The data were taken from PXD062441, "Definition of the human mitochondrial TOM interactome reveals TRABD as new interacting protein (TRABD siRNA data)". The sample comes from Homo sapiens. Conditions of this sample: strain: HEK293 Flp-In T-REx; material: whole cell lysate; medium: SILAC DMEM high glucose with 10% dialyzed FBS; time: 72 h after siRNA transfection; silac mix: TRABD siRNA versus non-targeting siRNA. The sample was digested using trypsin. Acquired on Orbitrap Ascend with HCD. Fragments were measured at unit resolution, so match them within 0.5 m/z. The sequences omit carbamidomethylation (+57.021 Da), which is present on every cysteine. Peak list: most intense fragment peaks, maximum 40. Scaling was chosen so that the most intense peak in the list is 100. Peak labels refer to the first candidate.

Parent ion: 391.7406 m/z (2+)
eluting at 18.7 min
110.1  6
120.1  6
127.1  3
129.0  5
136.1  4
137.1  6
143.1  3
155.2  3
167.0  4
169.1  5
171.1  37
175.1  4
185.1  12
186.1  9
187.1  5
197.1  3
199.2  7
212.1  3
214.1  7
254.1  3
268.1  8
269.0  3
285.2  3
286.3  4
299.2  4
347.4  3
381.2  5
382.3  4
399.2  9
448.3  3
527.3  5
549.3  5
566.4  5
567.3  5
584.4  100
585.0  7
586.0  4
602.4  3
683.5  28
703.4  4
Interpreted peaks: {"y1 +R[Label:13C(6)15N(4)]": 185.1, "y2 +T": 286.3, "y3 +L": 399.2, "y4 +Q": 527.3, "y5 +G": 584.4, "y6 +V": 683.5, "b2 +VV": 199.2, "y5-H2O": 566.4, "a2": 171.1}
Candidate peptides:
- VVGQLTR[Label:13C(6)15N(4)]	firm
PTMs: a heavy SILAC label on R7
Molecular formula: C27[13C]6H61N7[15N]4O10
Calculated mass: 781.4686 Da
Precursor error: -2.4 ppm
Backbone bonds with an ion: 6 of 6
Source protein: PRKC apoptosis WT1 regulator protein (PAWR, Q96IZ0)
Protein positions: 334-340
Organism: Homo sapiens
Measured neutral mass: 781.467 Da